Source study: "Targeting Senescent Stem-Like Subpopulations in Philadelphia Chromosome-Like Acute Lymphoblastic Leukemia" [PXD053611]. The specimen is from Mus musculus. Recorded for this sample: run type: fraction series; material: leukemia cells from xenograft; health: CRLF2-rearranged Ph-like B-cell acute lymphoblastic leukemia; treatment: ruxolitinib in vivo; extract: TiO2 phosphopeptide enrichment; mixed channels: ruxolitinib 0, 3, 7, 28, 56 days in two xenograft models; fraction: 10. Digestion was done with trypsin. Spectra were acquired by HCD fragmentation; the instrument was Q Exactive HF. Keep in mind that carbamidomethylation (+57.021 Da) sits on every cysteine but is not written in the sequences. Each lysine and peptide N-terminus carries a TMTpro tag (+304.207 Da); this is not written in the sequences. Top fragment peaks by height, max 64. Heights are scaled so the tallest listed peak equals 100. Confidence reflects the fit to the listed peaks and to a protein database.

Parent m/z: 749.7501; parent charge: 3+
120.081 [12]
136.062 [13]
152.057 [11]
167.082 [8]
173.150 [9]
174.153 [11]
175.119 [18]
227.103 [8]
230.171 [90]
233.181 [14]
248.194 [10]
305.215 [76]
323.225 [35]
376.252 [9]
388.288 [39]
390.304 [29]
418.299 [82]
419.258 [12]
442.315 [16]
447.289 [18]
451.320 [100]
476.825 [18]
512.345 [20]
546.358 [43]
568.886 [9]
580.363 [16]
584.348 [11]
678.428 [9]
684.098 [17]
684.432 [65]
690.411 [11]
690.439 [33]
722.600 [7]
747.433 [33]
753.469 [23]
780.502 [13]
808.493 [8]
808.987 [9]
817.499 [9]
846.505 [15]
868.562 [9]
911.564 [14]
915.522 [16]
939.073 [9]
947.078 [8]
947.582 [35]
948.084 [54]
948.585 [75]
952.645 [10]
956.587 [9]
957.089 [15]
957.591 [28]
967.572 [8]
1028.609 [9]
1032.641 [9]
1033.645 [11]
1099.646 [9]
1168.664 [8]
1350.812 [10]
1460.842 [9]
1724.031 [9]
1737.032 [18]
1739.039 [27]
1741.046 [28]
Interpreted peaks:
451.320  y_1 +K
442.315  y_2(2+) +K
418.299  b_1 +L
546.358  b_2 +Q
690.411  b_4 +GS
747.433  b_5 +G
846.505  b_6 +V
952.645  y_3-98
476.825  y_3-98(2+)
512.345  y_4-98(2+)
568.886  y_5-98(2+)
915.522  b_7-98
1028.609  b_8-98
1099.646  b_9-98
390.304  a_1
305.215  intact tag
Peptide call: LQGSGVS(ph)LAS(ph)KK
Reliability: 99%
Modifications: phosphorylation on S7 and phosphorylation on S10; Theoretical neutral mass: 2246.2258 Da; Mass error: +1.2 ppm; Cleavages seen: 7 of 11; Residues whose order the peaks leave open: G3-S4, S7-S10